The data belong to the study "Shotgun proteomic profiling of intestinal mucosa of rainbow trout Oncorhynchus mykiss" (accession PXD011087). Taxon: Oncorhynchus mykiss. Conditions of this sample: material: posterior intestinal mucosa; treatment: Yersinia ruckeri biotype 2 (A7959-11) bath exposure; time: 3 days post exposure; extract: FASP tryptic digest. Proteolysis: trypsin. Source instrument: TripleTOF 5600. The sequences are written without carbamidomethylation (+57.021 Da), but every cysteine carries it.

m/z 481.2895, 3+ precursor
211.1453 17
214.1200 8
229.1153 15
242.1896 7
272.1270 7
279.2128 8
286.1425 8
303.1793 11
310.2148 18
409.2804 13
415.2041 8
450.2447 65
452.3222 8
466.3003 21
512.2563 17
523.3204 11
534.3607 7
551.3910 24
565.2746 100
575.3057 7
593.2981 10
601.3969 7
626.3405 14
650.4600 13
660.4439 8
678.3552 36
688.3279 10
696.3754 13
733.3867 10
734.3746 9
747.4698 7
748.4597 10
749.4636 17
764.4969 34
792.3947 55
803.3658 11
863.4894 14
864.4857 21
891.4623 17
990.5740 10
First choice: LKPLVVNIDFQR
How sure: near certain, 99%
Modifications: none
Monoisotopic mass: 1440.8453 Da
Error: +1.0 ppm
Matched intensity: 61%
Bond coverage: 8 of 11
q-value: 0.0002
Precursor neutral mass: 1440.847 Da
Fragment matches:
ion	m/z
internal PL	211.1453
internal VN	214.1200
b2	242.1896
y2	303.1793
internal PLVV	409.2804
y3	450.2447
b4	452.3222
internal PLVVN	523.3204
b5-NH3	534.3607
b5	551.3910
y4	565.2746
b6	650.4600
y5	678.3552
b7-NH3	747.4698
b7	764.4969
y6	792.3947
y7	891.4623